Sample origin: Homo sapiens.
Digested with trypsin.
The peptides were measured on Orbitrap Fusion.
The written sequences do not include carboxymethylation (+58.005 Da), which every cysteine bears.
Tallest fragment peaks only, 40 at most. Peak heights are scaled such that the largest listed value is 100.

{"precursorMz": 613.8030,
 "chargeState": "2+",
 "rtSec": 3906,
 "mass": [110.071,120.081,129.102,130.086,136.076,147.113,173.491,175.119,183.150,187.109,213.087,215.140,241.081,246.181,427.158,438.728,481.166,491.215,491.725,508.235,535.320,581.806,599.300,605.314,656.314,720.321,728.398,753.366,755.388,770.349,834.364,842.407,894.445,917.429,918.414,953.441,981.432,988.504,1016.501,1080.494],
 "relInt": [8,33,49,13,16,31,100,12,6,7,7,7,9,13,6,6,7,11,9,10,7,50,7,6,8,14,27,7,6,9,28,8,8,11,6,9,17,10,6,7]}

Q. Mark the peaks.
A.
* 147.113 = y1 +K
* 246.181 = y2 +V
* 508.235 = b4
* 720.321 = b6 +PD
* 834.364 = b7 +N
* 981.432 = b8 +F
* 491.215 = b8^2+
* 1080.494 = b9 +V
* 129.102 = y1-18
* 130.086 = y1-17
* 656.314 = b6-64
* 917.429 = b8-64
* 1016.501 = b9-64
* 581.806 = prec-64^2+
* 120.081 = Imm-F

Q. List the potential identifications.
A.
1. RGM(ox)FPDNFVK (prob. 99%)

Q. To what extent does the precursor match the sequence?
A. Theoretical m/z 613.8030; mass error +0.1 ppm.

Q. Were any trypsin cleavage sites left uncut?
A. The peptide has 1, after R1.

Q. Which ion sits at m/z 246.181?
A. m/z 246.181 is identified as y2, representing the last 2 residues (VK), charge 1+.